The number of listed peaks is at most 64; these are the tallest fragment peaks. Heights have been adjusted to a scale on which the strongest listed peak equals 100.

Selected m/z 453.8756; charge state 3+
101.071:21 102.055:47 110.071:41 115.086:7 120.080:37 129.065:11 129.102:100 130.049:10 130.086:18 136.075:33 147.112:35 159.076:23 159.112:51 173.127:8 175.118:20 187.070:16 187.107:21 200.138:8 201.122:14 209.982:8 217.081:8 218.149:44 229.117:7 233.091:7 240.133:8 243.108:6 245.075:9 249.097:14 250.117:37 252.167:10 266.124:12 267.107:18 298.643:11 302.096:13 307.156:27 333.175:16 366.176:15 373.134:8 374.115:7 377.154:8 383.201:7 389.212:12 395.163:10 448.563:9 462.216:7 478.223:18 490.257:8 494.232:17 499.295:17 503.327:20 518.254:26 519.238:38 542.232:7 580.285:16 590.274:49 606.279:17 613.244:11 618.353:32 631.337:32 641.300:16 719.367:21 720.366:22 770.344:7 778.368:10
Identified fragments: 101.071 [imm Q] | 102.055 [imm E] | 110.071 [imm H] | 120.080 [imm F] | 129.102 [y1-H2O] | 130.086 [y1-NH3] | 147.112 [y1] | 200.138 [y2-H2O] | 201.122 [a2] | 218.149 [y2] | 229.117 [b2] | 302.096 [int. GED] | 333.175 [y3] | 366.176 [b3] | 373.134 [int. AGED] | 377.154 [int. EHQ-H2O] | 395.163 [int. EHQ] | 462.216 [y4] | 494.232 [b4] | 519.238 [y5] | 542.232 [int. EHQF] | 590.274 [y6] | 641.300 [b5] | 770.344 [b6]
Likeliest peptide: VEHQFEAGEDAK (secure)
Mods: none | Formula: C58H86N16O22 | Precursor error: -3.9 ppm | Matched intensity: 47% | Measured neutral mass: 1358.605 Da | Order taken from the database: V1-E2

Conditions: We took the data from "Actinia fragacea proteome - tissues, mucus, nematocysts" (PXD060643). The specimen is from Actinia fragacea. Recorded for this sample: extract: SDT buffer protein extract, trypsin digest. Proteins were proteolysed with trypsin. Spectra were recorded on Q Exactive HF using HCD fragmentation.